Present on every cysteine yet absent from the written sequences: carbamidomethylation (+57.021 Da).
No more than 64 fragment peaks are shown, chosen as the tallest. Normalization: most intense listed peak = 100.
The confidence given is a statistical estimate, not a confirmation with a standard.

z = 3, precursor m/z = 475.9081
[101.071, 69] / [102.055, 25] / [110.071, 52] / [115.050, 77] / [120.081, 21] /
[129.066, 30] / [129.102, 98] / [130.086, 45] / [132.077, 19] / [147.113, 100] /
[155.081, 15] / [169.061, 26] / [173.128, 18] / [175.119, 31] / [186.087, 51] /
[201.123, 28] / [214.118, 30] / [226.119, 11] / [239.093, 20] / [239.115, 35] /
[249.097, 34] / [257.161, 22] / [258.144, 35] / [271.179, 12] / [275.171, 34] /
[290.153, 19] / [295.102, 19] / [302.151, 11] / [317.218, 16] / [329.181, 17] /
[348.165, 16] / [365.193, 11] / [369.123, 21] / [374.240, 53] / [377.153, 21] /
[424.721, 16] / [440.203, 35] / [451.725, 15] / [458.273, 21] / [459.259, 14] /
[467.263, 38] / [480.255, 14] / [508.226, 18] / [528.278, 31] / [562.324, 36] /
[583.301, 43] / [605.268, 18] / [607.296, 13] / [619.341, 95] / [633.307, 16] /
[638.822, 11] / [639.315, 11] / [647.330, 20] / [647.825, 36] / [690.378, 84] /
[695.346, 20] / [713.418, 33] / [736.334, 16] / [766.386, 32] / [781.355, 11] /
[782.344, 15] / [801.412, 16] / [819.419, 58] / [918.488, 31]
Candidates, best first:
* GGQQHVEAGSTGGIK - 99%
Modifications: none
Precursor mass error: +1.2 ppm
Neutral mass: 1424.702 Da
Residues the ladder does not order: S10-T11, G13-I14
Assignments: 101.071 (immonium Q), 102.055 (immonium E), 110.071 (immonium H), 115.050 (b2), 129.066 (internal AG), 129.102 (y1-18), 130.086 (y1-17), 147.113 (y1), 186.087 (internal GQ), 317.218 (y3), 329.181 (internal TGGI), 365.193 (internal QHV), 374.240 (y4), 508.226 (b5), 528.278 (y11(2+)), 562.324 (y6), 583.301 (y12-18(2+)), 607.296 (b6), 619.341 (y7), 647.330 (y13-18(2+)), 647.825 (y13-17(2+)), 690.378 (y8), 736.334 (b7), 801.412 (y9-18), 819.419 (y9), 918.488 (y10)

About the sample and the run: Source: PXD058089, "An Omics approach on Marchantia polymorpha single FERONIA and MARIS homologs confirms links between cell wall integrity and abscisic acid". This sample is of Marchantia polymorpha origin. Digestion enzyme: trypsin. For these measurements the instrument was Q Exactive Plus and fragmentation was done by HCD.